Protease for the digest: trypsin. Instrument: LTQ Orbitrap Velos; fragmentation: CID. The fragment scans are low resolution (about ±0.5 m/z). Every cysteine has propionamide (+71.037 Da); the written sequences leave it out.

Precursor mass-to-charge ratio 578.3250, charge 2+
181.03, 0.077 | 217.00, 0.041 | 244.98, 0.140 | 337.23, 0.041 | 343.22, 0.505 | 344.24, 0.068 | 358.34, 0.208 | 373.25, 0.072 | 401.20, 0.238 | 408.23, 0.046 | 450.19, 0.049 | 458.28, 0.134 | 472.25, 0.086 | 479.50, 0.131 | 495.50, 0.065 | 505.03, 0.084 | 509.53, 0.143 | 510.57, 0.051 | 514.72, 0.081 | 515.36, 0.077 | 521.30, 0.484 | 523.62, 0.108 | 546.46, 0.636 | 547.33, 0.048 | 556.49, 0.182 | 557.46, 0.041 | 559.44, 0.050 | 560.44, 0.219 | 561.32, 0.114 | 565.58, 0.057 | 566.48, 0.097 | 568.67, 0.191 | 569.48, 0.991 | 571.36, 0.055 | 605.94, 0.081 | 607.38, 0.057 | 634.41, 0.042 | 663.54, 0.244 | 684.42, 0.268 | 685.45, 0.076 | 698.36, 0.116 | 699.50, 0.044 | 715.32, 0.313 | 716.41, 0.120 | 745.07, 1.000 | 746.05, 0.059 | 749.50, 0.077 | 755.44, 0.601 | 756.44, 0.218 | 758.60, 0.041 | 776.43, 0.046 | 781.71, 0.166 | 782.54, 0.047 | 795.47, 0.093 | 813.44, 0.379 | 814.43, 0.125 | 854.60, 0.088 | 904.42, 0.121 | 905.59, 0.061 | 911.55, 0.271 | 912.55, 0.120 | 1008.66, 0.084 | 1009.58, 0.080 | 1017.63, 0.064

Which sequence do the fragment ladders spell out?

The precursor ion at m/z 578.3250 carries charge 2+, so its neutral mass is 1154.635 Da.

y series, read from the C-terminus, starting from water plus a proton (19.018):
y? 343.22: +324.20 = an unassigned stretch
y? 458.28: +115.06 = D
y? 571.36: +113.08 = L/I
y? 684.42: +113.06 = L/I
y? 755.44: +71.02 = A
y? 854.60: +99.16 = V
y? 911.55: +56.95 = G
y? 1008.66: +97.11 = P
The whole peptide (MH+) lies 146.98 above the last y ion, matching perhaps F, or M(+15.99)

From the N-terminus, the b series, with one proton (1.007) as its origin:
b2 244.98: +243.97 = a gap that fits D + E, or F + P, or L/I + M, or M(+15.99) + P (order open)
b? 401.20: +156.22 = a gap that fits R, or G + V (order open)
b? 472.25: +71.05 = A
b? 698.36: +226.11 = a gap that fits E + P, or L/I + L/I (order open)
b? 813.44: +115.08 = D
b? 1009.58: +196.14 = a gap that fits P + V (order open)
Interval from the last b ion to the full peptide (MH+ less H2O): 128.05 = K/Q

Combined: <gap 146.98>PGVALLD<gap 196.14>(K/Q). These steps give only the mass of each gap. L = Leu or Ile.

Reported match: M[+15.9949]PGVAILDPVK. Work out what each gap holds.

M[+15.9949] accounts for the 146.98 gap (calc. 147.035).
PV accounts for the 196.14 gap (calc. 196.121).
Its calculated mass is 1154.637 Da, and the precursor gives 1154.635.

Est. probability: 0.99
Fragment annotation: y3 (343.22) | y4 (458.28) | y5 (571.36) | y6 (684.42) | y7 (755.44) | y8 (854.60) | y9 (911.55) | y10 (1008.66) | y10++ (505.03) | b2 (244.98) | b4 (401.20) | b5 (472.25) | b7 (698.36) | b8 (813.44) | b10 (1009.58) | b8-H2O (795.47) | a2 (217.00) | a4 (373.25) | parent-H2O++ (569.48) | y6 isotope (685.45) | b7 isotope (699.50) | y7 isotope (756.44) | b8 isotope (814.43) | y9 isotope (912.55)